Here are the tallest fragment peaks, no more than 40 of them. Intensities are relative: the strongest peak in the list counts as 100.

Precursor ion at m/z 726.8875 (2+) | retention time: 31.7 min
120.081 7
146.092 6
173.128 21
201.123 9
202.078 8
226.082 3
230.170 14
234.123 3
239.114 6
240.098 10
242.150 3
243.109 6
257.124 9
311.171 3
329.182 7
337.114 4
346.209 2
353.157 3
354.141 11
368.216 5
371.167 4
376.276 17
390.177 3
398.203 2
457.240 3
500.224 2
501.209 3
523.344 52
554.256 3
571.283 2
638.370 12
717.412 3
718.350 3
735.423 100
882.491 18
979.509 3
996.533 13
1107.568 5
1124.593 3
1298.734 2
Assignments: y4 (735.423), y2 (523.344), a2 (173.128), y5 (882.491), y1 (376.276), tag ion (230.170), y6 (996.533), y3 (638.370), internal QQ (257.124), b2 (201.123), b3 (329.182), F immonium (120.081), internal QN (243.109), y7-NH3 (1107.568), internal QQN (371.167), y7 (1124.593), internal QNF (390.177), y6-NH3 (979.509), internal LQ (242.150), b5-NH3 (554.256), y4-H2O (717.412), b6 (718.350), b3-H2O (311.171), b4 (457.240), b5 (571.283)
Candidate: SLQQNFPDFK(tmt) - near certain
Mods: a TMT 6/10/11-plex tag on K10
Explained intensity: 82%
Bonds covered: 8 of 9
Residues whose order the peaks leave open: S1-L2

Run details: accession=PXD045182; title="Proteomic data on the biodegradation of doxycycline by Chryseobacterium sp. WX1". The biological material was derived from Chryseobacterium sp. P567. Experimental condition: strain: WX1; material: cells; time: 24 h; medium: doxycycline degradation medium. The peptides result from digestion with trypsin. The peptide ions were fragmented by HCD; the mass spectrometer was Orbitrap Exploris 480.